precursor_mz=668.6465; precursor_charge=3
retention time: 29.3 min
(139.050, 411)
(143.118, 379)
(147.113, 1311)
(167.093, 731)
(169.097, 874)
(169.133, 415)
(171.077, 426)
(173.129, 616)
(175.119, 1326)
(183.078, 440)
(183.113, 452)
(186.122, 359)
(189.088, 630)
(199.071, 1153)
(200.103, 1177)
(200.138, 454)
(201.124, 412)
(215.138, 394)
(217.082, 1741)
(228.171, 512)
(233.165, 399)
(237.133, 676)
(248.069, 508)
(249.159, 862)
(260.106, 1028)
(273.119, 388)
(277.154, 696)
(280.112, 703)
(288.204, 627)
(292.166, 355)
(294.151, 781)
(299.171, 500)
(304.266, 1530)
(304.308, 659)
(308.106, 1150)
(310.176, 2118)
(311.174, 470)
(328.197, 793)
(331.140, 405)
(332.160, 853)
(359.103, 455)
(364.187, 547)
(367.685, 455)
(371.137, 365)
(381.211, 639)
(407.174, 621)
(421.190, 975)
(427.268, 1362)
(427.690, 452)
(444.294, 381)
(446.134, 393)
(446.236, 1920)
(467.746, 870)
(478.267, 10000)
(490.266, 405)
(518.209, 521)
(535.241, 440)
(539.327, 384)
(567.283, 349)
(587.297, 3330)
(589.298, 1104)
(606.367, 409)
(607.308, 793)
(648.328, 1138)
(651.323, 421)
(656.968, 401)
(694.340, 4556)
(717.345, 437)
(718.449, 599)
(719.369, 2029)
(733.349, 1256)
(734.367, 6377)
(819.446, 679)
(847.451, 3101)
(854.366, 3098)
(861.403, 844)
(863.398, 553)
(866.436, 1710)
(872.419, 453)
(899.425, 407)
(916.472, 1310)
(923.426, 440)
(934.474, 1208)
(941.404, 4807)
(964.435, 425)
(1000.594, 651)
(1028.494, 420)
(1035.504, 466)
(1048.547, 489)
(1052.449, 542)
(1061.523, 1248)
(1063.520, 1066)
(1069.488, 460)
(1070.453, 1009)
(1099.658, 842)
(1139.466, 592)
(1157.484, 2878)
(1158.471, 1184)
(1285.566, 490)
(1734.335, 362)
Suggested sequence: KAQVC[+57.0215]FLSESC[+57.0215]SEPAYK
Assignment confidence: 99%
Alternatives: none close
PTMs: carbamidomethylation on C5 and carbamidomethylation on C11; Monoisotopic mass: 2002.9128 Da; Mass error: +2.4 ppm; Matched intensity: 66%; Backbone bonds with an ion: 15 of 16; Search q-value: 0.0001; Species: Toxoplasma gondii; Neutral mass: 2002.918 Da
Assigned peaks:
* 147.11 = y1
* 169.10 = internal PA
* 173.13 = internal LS-CO
* 183.11 = b2-NH3
* 189.09 = internal SE-CO
* 199.07 = internal SE-H2O
* 200.10 = internal AQ
* 200.14 = b2
* 201.12 = internal LS
* 217.08 = internal SE
* 248.07 = internal SC[+57.0215]
* 260.11 = internal VC[+57.0215]
* 280.11 = internal C[+57.0215]F-CO
* 292.17 = y2-H2O
* 294.15 = b5++
* 299.17 = internal AQV
* 308.11 = internal C[+57.0215]F
* 310.18 = y2
* 311.17 = b3-NH3
* 328.20 = b3
* 332.16 = internal PAY
* 364.19 = y3-NH3
* 367.69 = b6++
* 381.21 = y3
* 407.17 = internal VC[+57.0215]F
* 421.19 = internal C[+57.0215]FL
* 427.27 = b4
* 427.69 = y7++
* 467.75 = b8++
* 478.27 = y4
* 587.30 = b5
* 589.30 = y5-H2O
* 607.31 = y5
* 694.34 = y6
* 717.35 = b6-NH3
* 734.37 = b6
* 847.45 = b7
* 854.37 = y7
* 916.47 = b8-H2O
* 934.47 = b8
* 941.40 = y8
* 1052.45 = y9-H2O
* 1063.52 = b9
* 1070.45 = y9
* 1139.47 = y10-H2O
* 1157.48 = y10

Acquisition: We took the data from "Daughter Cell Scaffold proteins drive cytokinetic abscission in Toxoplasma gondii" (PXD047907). Species: Toxoplasma gondii GT1. Recorded for this sample: material: tachyzoites. Protease for the digest: trypsin. The mass spectrometer was Q Exactive.